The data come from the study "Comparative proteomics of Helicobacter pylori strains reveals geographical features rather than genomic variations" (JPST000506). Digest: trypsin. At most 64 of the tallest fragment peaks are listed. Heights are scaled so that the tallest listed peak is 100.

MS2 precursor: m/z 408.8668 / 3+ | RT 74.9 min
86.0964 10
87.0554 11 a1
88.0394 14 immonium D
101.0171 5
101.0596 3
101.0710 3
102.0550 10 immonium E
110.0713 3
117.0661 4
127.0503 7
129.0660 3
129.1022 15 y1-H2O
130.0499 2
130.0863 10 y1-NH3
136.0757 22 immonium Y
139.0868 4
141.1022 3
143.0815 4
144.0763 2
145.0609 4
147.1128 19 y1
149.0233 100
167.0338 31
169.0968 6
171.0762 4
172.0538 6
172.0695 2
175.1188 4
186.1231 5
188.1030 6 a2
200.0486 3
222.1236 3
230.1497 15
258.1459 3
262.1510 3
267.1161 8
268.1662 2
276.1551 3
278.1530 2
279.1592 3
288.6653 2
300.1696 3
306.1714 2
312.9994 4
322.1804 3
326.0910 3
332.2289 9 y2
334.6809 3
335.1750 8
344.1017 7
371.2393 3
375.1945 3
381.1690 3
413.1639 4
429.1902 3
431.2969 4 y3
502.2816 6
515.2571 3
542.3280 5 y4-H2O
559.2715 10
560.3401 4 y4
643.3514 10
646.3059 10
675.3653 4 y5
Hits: {"NTGNYDEVK[Carbamidomethyl]K": "75%"}